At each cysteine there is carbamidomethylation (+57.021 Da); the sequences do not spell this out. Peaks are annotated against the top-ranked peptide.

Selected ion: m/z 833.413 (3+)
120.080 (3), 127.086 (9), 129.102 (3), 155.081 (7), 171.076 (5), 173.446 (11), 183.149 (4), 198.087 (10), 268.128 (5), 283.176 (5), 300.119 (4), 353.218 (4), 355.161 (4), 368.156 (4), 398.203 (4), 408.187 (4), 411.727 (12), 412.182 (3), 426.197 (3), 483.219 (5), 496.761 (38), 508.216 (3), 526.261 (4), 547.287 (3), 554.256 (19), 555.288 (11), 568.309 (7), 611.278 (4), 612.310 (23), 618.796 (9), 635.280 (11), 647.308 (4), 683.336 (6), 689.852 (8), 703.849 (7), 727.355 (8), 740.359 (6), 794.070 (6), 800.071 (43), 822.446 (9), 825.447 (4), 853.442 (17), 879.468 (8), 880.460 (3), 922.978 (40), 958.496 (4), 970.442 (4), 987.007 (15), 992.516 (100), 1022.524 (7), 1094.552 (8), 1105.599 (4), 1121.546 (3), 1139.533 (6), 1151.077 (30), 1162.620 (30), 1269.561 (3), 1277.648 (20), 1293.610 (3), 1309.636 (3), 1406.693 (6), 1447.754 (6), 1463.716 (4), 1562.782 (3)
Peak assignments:
| m/z | ion |
|---|---|
| 127.086 | a2 |
| 155.081 | b2 |
| 268.128 | b3 |
| 398.203 | internal NGIP(ox) |
| 411.727 | y8(2+) |
| 496.761 | y10(2+) |
| 555.288 | y5 |
| 612.310 | y6 |
| 822.446 | y8 |
| 879.468 | y9 |
| 992.516 | y10 |
| 1105.599 | y11 |
| 1162.620 | y12 |
Peptide: GPP(ox)GP(ox)VGP(ox)SGKDGANGIP(ox)GPIGP(ox)P(ox)GPR (less likely); GPP(ox)GP(ox)VGP(ox)SGKDGANGIP(ox)GPIGPP(ox)GP(ox)R (less likely)

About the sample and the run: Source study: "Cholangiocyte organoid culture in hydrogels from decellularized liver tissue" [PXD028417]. Source organism: Homo sapiens. Sample details: run type: medium control; material: liver extracellular matrix hydrogel without cells; medium: human liver extracellular matrix hydrogel. The proteins were cleaved with trypsin. MS2 spectra: HCD, acquired on Orbitrap Fusion.